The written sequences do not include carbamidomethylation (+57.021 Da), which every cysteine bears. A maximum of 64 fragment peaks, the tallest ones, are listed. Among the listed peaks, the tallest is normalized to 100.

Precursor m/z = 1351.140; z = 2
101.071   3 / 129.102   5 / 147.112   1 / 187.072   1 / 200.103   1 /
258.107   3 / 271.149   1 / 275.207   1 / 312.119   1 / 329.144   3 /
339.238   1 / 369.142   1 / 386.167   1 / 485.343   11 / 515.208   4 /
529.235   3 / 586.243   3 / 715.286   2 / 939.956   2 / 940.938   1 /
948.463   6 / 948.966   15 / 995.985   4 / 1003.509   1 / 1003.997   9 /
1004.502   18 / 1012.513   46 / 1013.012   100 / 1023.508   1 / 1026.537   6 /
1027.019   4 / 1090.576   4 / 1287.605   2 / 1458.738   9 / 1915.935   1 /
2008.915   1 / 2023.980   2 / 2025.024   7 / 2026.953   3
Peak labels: y4 at 485.343 | y14 at 1458.738 | y1-H2O at 129.102 | b5 at 515.208 | b3 at 258.107 | b6 at 586.243 | immonium Q at 101.071 | b7 at 715.286 | y2 at 275.207 | b4 at 386.167 | y1 at 147.112 | y19 at 1915.935 | b4-NH3 at 369.142 | b2 at 187.072
Candidates, best first:
1) DAAQEAEAGTGLEPGSNSGQCSVPLKK	90%
Elemental formula: C110H181N33O44S; Explained intensity: 16%; Cleavages seen: 11 of 26; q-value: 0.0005; Source protein: Aprataxin (APTX, Q7Z2E3); Protein's organism: Homo sapiens; Residues the ladder does not order: D1-A2, G9-E13, P14-V23, P24-L25

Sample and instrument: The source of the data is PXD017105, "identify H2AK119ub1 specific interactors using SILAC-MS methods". The sample was taken from Homo sapiens. Digestion of the proteins employed trypsin. Instrument: Q Exactive (fragmentation by HCD).